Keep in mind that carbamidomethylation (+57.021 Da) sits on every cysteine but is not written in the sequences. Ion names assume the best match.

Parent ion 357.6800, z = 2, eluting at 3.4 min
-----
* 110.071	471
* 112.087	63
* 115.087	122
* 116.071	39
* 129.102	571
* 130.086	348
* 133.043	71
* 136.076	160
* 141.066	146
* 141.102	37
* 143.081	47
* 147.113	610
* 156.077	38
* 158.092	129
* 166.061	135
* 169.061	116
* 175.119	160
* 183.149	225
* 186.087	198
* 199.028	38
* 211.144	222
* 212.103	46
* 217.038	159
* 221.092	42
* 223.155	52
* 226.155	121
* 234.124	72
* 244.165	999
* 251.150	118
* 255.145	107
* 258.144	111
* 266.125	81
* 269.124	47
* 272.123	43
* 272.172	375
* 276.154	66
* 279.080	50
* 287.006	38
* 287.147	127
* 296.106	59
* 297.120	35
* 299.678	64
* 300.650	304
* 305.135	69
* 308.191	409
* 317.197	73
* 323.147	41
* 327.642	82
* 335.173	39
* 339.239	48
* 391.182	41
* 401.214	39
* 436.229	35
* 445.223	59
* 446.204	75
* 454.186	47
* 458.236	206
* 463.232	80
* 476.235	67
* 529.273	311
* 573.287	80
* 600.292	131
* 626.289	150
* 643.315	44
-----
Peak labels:
175.119 y1
272.172 y2
401.214 y3
458.236 y4
529.273 y5
643.315 y6
186.087 b2
255.145 y2-NH3
626.289 y6-NH3
169.061 b2-NH3
297.120 b4-NH3
158.092 a2
112.087 immonium R-NH3
Ranked matches:
  ANAGEPR (secure, 99%)
Modifications: none
Calculated monoisotopic mass: 713.3457 Da
Matched intensity: 21%
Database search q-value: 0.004
Protein: Sodium/potassium-transporting ATPase subunit alpha-1 (ATP1A1, Q08DA1)
Termini: one end was not made by the enzyme

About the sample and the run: Species: Bos taurus. Conditions of this sample: material: rod outer segment membranes. The protease used was trypsin. Acquired on Orbitrap Exploris 480 with HCD.